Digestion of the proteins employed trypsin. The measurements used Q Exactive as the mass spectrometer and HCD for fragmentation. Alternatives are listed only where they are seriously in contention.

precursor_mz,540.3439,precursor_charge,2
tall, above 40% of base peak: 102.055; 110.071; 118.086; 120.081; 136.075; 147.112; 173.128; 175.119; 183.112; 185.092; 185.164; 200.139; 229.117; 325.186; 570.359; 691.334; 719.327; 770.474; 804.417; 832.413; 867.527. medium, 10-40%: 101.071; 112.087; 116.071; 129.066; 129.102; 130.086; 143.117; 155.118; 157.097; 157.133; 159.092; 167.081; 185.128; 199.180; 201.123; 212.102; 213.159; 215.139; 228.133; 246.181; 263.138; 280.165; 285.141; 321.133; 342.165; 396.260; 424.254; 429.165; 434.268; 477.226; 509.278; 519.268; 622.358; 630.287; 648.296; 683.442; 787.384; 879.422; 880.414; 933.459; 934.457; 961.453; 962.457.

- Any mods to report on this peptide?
  No modifications to list.

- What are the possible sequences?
  1. LVPSLPNLVK (0.99)

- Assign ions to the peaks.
  129.10 is y1-H2O, 130.09 is y1-NH3, 147.11 is y1, 185.16 is a2, 213.16 is b2, 246.18 is y2, 325.19 is int. LPN, 424.25 is int. PNLV, 434.27 is y8^2+, 570.36 is y5, 622.36 is int. PSLPNL, 683.44 is y6, 770.47 is y7, 867.53 is y8

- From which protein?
  BPI fold-containing family B member 1 (BPIFB1, Q8TDL5, Homo sapiens), residues 188 to 197.